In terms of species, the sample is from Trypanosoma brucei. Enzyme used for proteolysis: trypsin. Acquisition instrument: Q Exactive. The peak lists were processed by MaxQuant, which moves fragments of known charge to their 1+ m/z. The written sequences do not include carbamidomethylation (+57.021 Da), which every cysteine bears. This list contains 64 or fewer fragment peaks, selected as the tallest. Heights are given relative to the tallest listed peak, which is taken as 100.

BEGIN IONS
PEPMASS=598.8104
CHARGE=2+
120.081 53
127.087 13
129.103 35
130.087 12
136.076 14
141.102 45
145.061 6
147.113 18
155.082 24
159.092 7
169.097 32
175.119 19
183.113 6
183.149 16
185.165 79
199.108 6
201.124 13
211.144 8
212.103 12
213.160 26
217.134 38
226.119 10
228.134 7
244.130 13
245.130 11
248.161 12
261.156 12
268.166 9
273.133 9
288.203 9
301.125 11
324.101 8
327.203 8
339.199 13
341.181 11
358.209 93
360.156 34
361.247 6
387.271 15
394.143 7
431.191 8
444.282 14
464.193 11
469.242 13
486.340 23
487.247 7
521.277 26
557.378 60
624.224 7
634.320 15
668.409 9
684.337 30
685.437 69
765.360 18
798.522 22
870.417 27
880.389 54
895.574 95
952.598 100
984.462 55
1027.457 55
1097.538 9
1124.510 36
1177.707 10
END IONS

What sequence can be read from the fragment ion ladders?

The neutral mass of the precursor (m/z 598.8104, 2+) is 1195.606 Da.

Series: y; read from: C-terminus; start: water plus a proton (19.018):
y1 147.113: +128.095 = K
y2 248.161: +101.048 = T
y3 361.247: +113.086 = L/I
y4 521.277: +160.030 = C(+57.02)
y5 684.337: +163.060 = Y
y6 870.417: +186.080 = W
y7 984.462: +114.045 = N
y8 1097.538: +113.076 = L/I
Last y ion to whole peptide (MH+): 99.08 = V

Start at 1.007 (a proton) and follow the b series from the N-terminus:
b2 213.160: +212.153 = a gap, perhaps L/I + V
b3 327.203: +114.043 = N

Spectrum assigned to VLNWYCITK (calc. 1195.606 Da). The masses do not tell L from I, so that choice is not read from the ladders.

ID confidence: 99%
Annotated peaks: [(147.113, "y1 +K"), (248.161, "y2 +T"), (361.247, "y3 +I"), (521.277, "y4 +C"), (684.337, "y5 +Y"), (870.417, "y6 +W"), (984.462, "y7 +N"), (1097.538, "y8 +L"), (213.160, "b2 +VL"), (327.203, "b3 +N"), (129.103, "y1-H2O"), (130.087, "y1-NH3"), (185.165, "a2"), (464.193, "int(NWY)"), (624.224, "int(NWYC)"), (136.076, "imm(Y)"), (159.092, "imm(W)")]